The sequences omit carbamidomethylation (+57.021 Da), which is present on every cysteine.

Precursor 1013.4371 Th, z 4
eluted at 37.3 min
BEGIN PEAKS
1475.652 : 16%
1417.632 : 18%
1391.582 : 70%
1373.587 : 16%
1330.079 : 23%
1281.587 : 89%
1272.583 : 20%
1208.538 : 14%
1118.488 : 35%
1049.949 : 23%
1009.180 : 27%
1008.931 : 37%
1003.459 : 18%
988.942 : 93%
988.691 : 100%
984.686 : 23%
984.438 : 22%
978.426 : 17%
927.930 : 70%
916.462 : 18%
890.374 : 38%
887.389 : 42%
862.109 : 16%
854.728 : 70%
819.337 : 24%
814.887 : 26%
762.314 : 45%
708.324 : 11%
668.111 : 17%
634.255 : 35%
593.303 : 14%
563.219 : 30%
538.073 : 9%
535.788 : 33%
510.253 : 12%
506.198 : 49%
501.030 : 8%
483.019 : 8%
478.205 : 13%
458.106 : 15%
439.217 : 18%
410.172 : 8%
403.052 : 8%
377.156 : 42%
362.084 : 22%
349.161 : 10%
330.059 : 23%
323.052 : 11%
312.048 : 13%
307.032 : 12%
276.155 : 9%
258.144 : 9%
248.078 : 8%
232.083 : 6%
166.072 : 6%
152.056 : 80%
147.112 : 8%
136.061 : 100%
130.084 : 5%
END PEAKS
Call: (pyro)-QQHEGAQGALDSGEPPQCRS(ph)PEGEQEDRPGLHAYEK
Confidence in the match: 99%
Mods: cyclisation to pyroglutamate on the N-terminus and phosphorylation on S20 | Elemental formula: C164H249N52O65PS | Precursor error: -1.1 ppm | Cleavages seen: 18 of 35 | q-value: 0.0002 | Taxon: Homo sapiens
Matched peaks: y1-NH3 = 130.084; y1 = 147.112; y2-H2O = 258.144; y2 = 276.155; a3 = 349.161; b3 = 377.156; b8 2+ = 410.172; y3 = 439.217; a4 = 478.205; b4 = 506.198; y4 = 510.253; y9 2+ = 535.788; b5 = 563.219; y10 2+ = 593.303; b6 = 634.255; b7 = 762.314; y14 2+ = 814.887; b8 = 819.337; y22 3+ = 887.389; b9 = 890.374; y16 2+ = 927.930; y25 3+ = 978.426; parent-H3PO4 4+ = 988.942; b10 = 1003.459; parent-H2O 4+ = 1008.931; parent-NH3 4+ = 1009.180; b20-H3PO4 2+ = 1049.949; b11 = 1118.488; y22-H3PO4 2+ = 1281.587; b14 = 1391.582; y26-H3PO4 2+ = 1475.652

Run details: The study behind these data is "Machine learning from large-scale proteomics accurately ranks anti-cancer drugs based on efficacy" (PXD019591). Species: Homo sapiens. The sample: material: cancer cell line. Proteolytic enzyme: trypsin. Instrument of acquisition: Q Exactive Plus.